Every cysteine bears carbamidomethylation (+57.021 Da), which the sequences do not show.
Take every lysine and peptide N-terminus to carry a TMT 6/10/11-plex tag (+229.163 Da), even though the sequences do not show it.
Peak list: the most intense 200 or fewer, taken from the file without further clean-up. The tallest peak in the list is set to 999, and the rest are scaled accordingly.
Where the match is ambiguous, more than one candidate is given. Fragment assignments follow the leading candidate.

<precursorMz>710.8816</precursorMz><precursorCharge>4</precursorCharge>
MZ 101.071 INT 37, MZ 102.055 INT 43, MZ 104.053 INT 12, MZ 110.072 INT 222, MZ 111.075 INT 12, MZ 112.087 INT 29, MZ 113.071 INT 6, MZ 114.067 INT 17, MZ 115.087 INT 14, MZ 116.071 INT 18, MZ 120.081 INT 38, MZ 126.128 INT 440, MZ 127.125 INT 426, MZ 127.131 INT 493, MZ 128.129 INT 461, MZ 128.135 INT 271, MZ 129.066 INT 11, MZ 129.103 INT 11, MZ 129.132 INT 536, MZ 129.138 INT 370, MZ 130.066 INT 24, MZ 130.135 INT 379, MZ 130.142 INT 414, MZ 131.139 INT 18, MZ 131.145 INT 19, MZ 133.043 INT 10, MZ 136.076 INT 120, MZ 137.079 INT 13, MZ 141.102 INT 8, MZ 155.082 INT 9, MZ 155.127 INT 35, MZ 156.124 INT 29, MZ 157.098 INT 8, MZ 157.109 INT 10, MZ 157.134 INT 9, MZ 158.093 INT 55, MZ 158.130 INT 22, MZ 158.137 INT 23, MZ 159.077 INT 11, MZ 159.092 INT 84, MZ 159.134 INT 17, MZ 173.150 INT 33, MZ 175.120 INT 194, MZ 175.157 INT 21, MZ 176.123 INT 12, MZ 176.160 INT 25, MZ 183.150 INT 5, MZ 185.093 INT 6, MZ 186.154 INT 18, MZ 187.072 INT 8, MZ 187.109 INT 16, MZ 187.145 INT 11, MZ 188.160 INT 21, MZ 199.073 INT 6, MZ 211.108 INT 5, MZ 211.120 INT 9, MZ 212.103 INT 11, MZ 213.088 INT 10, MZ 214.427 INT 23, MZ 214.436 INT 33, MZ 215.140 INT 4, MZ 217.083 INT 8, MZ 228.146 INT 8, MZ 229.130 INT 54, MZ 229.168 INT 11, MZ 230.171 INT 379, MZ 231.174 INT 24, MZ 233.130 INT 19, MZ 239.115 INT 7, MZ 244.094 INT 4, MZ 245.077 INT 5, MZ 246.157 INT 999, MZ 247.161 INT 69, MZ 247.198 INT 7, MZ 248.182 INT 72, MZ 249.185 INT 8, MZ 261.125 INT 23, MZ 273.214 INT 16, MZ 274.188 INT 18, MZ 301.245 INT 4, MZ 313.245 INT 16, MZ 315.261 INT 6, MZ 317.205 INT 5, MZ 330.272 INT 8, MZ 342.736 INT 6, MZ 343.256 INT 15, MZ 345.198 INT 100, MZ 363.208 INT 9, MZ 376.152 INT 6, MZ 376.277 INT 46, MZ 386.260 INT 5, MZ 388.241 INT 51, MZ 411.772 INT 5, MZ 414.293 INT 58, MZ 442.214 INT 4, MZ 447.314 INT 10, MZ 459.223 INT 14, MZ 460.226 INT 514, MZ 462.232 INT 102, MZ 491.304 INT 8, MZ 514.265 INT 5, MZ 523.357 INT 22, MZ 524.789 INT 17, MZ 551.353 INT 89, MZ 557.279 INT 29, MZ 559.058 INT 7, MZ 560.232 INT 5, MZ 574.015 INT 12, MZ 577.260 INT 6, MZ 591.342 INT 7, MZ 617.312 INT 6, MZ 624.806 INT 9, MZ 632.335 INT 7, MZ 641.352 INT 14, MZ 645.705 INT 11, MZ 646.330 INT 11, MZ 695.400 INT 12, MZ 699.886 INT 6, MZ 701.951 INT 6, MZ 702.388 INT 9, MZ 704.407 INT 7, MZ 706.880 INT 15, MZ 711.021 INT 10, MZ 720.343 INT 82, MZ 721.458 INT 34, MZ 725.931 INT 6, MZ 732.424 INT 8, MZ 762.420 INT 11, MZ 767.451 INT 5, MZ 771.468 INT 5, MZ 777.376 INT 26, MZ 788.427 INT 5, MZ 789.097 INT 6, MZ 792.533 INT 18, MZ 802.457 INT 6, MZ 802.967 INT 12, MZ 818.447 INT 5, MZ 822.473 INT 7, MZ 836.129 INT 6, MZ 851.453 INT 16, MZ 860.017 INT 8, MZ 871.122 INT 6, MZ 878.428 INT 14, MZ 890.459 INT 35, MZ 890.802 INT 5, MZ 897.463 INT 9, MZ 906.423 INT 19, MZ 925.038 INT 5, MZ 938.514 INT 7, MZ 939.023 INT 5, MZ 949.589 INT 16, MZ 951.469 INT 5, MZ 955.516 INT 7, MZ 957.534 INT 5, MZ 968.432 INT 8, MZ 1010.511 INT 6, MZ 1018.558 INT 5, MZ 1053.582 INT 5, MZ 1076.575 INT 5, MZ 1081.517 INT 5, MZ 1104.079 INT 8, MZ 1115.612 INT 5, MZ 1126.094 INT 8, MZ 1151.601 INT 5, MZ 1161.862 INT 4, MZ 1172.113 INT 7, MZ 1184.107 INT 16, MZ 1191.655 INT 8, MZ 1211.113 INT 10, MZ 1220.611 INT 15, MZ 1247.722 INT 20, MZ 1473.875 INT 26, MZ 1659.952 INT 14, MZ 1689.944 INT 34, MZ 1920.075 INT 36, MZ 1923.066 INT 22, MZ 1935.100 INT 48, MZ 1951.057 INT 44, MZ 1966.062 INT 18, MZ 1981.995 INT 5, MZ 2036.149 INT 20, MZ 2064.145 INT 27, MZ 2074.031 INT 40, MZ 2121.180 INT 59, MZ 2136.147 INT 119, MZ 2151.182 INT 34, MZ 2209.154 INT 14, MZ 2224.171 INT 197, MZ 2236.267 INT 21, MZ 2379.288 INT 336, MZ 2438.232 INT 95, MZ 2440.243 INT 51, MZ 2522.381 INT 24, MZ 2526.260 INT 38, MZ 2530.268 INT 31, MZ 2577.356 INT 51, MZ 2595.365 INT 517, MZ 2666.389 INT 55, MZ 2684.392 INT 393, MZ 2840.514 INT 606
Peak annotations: 175.120 = y1+ +R | 246.157 = y2+ +A | 462.232 = y4+ +TD | 577.260 = y5+ +D | 777.376 = y7+ +SL | 890.459 = y8+ +L | 1247.722 = y9+ +K | 860.017 = y11++ +NK | 1935.100 = y13+ +SE | 645.705 = y13+++ | 2121.180 = y14+ +W | 345.198 = b1+ +D | 460.226 = b2+ +D | 557.279 = b3+ +P | 720.343 = b4+ +Y | 906.423 = b5+ +W | 1951.057 = b10+ | 2064.145 = b11+ +L | 2151.182 = b12+ +S | 2379.288 = b14+ +LD | 2595.365 = b16+ +TD | 2666.389 = b17+ +A | 157.109 = y1-H2O+ | 158.093 = y1-NH3+ | 228.146 = y2-H2O+ | 229.130 = y2-NH3+ | 560.232 = y5-NH3+ | 442.214 = b2-H2O+ | 2577.356 = b16-H2O+ | 317.205 = a1+ | 878.428 = a5+ | 1923.066 = a10+ | 2036.149 = a11+ | 2840.514 = parent+ | 159.077 = int. DA-CO | 185.093 = int. DP-CO | 187.072 = int. DA | 199.073 = int. SE-H2O | 213.088 = int. DP | 217.083 = int. SE | 233.130 = int. PY-CO | 244.094 = int. EN | 261.125 = int. PY | 376.152 = int. DPY | 102.055 = imm. E | 112.087 = imm. R-NH3 | 136.076 = imm. Y | 159.092 = imm. W | 230.171 = cleaved tag | 126.128 = reporter | 127.125 = reporter | 127.131 = reporter | 128.129 = reporter | 128.135 = reporter | 129.132 = reporter | 129.138 = reporter | 130.135 = reporter | 130.142 = reporter | 131.139 = reporter | 131.145 = reporter | 137.079 = imm. Y M+1 | 176.123 = y1+ M+1 | 231.174 = cleaved tag M+1 | 247.161 = y2+ M+1
ID: DDPYWSENKKLSLDTDAR - 99%
Mods: only the fixed ones | Monoisotopic mass: 2839.4961 Da | Error: +0.4 ppm | Backbone bonds with an ion: 14 of 17 | Source protein: SAFB-like transcription modulator (SLTM, Q9NWH9) | Location: 737-754 | Neutral mass: 2839.497 Da | Order taken from the database: S6-E7, N8-K9, T15-D16

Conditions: The sample was sourced from Homo sapiens. Conditions of this sample: strain: iPSC line with NKX2-1 GFP and SFTPC tdTomato reporters; material: iPSC-derived alveolar epithelial type 2 cells; genotype: doxycycline-inducible KRAS G12D in AAVS1; extract: whole proteome; tmt mix: doxycycline vs vehicle. Protease: trypsin. Instrument = Q Exactive HF-X. The software merged each recognised isotope cluster into one peak at charge 1.